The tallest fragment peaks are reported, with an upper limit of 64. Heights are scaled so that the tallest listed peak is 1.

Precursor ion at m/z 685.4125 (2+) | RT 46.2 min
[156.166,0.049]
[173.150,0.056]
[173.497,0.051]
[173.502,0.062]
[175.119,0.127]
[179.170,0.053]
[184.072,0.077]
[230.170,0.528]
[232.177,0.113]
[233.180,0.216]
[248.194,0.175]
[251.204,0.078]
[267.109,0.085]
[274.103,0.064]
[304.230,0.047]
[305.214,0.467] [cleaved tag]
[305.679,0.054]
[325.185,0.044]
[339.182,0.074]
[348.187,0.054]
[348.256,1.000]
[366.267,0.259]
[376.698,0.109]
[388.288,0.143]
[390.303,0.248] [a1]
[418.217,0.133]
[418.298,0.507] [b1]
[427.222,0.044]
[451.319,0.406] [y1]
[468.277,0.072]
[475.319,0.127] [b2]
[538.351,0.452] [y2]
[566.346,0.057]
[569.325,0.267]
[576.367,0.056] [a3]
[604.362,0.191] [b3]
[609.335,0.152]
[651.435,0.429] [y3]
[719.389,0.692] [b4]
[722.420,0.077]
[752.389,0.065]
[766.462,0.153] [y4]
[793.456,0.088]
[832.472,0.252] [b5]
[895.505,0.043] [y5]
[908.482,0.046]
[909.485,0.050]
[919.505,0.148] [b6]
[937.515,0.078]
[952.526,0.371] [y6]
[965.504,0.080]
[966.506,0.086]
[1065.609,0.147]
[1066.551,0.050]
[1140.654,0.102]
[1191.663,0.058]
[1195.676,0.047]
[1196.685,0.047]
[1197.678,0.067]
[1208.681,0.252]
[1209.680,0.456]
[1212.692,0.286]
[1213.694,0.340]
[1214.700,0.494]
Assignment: [+304.2071]-LGEDLSK[+304.2071]
Estimated confidence: very likely, 90%
Also possible: [+304.2071]-LGEDISK[+304.2071] (long shot, 5%)
Mass alone cannot separate the I and L versions.
Monoisotopic mass: 1368.8110 Da
Intensity explained: 39%
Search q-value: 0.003
Stretches of unproven order: none

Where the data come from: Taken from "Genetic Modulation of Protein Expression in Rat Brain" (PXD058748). Sample source (organism): Rattus norvegicus. Digested with trypsin. Instrument: Orbitrap Fusion; fragmentation: HCD.